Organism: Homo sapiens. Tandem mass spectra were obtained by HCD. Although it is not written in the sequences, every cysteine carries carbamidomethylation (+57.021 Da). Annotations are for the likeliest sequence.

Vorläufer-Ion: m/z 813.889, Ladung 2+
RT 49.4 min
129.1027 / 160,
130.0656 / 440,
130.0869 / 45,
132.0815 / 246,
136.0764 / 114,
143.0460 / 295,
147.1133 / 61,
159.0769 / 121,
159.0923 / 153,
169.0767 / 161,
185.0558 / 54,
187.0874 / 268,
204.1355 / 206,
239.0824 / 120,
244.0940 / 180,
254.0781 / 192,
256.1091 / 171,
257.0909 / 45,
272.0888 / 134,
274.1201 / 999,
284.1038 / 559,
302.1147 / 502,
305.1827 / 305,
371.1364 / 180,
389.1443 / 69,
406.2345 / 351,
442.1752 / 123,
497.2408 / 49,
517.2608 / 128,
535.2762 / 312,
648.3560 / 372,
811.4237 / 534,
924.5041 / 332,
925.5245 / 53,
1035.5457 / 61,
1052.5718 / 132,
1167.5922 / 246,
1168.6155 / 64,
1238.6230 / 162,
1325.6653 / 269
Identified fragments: {"y1-H2O+": 129.1027, "y1-NH3+": 130.0869, "imm. Y": 136.0764, "y1+": 147.1133, "internal-SA": 159.0769, "imm. W": 159.0923, "y2+": 204.1355, "internal-DQ": 244.0940, "a2+": 274.1201, "b2-H2O+": 284.1038, "b2+": 302.1147, "y3+": 305.1827, "b3-H2O+": 371.1364, "b3+": 389.1443, "y4+": 406.2345, "b4-H2O+": 442.1752, "y5-H2O+": 517.2608, "y5+": 535.2762, "y6+": 648.3560, "y7+": 811.4237, "y8+": 924.5041, "y9-NH3+": 1035.5457, "y9+": 1052.5718, "y10+": 1167.5922, "y11+": 1238.6230, "y12+": 1325.6653}
Best match: DWSADQLYLETTGK [very strong]
Formula: C72H107N17O26 | Calculated monoisotopic mass: 1625.7573 Da | Bond coverage: 12 of 13 | Protein match: 2-phosphoxylose phosphatase 1 (PXYLP1, Q8TE99) | Protein positions: 194-207 | Protein's organism: Homo sapiens